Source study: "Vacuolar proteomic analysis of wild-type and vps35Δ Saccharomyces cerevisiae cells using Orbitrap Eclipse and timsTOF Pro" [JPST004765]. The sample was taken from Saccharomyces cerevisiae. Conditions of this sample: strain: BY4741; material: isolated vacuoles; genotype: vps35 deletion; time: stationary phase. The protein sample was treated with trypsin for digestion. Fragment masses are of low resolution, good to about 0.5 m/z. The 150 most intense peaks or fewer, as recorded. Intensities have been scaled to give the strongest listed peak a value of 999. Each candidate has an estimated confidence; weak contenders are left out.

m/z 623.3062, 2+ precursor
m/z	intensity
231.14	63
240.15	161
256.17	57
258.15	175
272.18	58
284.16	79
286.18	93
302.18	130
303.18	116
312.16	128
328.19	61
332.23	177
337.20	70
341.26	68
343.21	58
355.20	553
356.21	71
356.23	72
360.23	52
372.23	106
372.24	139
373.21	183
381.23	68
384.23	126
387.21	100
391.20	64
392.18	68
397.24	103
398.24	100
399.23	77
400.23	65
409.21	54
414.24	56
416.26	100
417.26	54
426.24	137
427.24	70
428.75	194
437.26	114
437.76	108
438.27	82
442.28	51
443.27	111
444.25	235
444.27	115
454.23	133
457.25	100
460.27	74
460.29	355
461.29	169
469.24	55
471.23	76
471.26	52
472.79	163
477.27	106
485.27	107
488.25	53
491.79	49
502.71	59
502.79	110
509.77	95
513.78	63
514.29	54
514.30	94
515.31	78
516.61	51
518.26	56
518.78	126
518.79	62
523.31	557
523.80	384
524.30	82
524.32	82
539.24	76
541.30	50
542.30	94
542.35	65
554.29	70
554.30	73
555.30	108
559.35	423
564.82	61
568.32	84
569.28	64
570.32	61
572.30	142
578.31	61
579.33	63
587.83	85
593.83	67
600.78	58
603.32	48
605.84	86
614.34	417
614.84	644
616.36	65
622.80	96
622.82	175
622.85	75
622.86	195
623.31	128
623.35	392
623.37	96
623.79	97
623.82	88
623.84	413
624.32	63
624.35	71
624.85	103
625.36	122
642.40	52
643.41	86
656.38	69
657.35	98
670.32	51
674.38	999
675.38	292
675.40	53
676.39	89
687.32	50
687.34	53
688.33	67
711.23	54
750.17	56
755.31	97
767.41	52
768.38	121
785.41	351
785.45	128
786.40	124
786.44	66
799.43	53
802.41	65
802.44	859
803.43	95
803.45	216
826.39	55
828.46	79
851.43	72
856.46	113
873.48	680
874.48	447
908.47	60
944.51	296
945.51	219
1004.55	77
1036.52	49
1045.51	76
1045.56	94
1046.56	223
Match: no reliable match
Measured neutral mass: 1244.598 Da